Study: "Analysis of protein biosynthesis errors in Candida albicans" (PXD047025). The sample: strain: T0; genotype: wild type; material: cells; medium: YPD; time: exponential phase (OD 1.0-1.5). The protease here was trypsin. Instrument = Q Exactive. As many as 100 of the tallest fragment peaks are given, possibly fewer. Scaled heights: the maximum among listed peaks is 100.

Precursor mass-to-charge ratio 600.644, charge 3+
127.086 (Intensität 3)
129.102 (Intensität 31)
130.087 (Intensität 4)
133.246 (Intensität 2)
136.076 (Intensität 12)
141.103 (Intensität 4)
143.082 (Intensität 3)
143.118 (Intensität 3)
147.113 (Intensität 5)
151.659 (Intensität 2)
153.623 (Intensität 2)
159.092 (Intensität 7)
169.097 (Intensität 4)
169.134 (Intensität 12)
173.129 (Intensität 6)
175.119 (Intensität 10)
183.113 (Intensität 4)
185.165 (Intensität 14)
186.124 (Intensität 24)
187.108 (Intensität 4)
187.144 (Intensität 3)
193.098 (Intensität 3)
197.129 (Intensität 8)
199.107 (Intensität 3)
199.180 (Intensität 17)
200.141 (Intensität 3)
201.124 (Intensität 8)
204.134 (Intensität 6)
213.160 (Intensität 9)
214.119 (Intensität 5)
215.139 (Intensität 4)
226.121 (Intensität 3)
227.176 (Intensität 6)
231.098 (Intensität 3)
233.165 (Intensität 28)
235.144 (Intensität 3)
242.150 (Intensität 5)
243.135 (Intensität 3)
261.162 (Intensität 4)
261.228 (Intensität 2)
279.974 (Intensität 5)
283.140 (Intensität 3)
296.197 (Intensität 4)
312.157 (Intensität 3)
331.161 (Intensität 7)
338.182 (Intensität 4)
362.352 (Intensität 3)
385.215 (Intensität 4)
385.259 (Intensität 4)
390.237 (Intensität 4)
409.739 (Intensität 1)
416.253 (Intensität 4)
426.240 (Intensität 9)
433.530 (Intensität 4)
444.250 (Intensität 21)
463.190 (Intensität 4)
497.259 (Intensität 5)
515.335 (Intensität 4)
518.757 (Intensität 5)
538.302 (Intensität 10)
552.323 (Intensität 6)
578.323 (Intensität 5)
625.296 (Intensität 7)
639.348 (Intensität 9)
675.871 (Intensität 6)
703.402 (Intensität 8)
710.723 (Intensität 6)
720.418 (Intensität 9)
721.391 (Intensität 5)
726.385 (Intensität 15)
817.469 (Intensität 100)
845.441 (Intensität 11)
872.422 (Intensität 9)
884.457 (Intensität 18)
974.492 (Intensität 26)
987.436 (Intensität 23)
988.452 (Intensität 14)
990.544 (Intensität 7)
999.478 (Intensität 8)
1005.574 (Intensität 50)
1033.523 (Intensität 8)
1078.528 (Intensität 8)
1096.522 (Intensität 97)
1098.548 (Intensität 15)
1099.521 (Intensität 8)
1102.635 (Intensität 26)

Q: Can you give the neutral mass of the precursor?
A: By the relation M = (m/z − 1.00728) × 3, M is 1798.910 Da.

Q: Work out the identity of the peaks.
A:
y1: 175.119
y2: 338.182
y4: 538.302
y5: 639.348
y6: 726.385
y8: 884.457
y9: 999.478
y10: 1096.522
b2: 261.162
y10-H2O: 1078.528
a2: 233.165
int(SDK): 331.161
int(ISDK): 444.250
Y immonium: 136.076

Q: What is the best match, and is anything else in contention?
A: {"FISDKIPDGTSTTVYR": "almost certain, 99%"}

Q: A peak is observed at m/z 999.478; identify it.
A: m/z: 999.478 | Ion: y9 | Description: the last 9 residues (DGTSTTVYR), charge 1+

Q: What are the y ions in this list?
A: y1, y2, y4, y5, y6, y8, y9 and y10.

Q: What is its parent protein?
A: Threonine--tRNA ligase, cytoplasmic (THS1, A0A1D8PMV9), residues 217 to 232.